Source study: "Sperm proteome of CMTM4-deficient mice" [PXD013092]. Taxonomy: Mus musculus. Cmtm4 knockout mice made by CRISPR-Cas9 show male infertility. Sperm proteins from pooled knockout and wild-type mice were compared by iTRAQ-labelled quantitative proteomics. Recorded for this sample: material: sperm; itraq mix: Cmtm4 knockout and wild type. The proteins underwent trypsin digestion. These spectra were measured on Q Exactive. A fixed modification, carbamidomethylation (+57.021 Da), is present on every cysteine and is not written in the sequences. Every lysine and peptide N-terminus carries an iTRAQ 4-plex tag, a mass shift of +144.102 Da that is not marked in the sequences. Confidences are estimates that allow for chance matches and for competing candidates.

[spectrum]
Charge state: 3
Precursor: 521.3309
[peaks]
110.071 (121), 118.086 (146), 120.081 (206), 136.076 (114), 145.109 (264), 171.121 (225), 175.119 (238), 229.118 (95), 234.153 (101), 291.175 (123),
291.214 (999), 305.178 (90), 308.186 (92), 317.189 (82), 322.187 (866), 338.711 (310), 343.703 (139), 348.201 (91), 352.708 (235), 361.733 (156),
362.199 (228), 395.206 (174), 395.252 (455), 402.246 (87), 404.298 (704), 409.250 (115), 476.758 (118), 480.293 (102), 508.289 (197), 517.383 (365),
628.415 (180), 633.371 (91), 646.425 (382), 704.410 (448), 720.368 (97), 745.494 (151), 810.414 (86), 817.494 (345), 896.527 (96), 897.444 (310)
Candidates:
1. VPYSIIS[Formyl]LLLK: 90%
Elemental formula: C70[13C]6H128N14[15N]2O18
Precursor error: -1.7 ppm
Share of listed intensity explained: 36%
Bonds covered: 5 of 10
Protein: Tyrosine-protein phosphatase non-receptor type 9 (Ptpn9, O35239)
Neutral mass: 1560.971 Da
Interpreted peaks: [(136.076, "imm. Y"), (145.109, "whole tag"), (291.214, "y1"), (404.298, "y2"), (517.383, "y3"), (704.410, "b5"), (745.494, "y5"), (817.494, "b6")]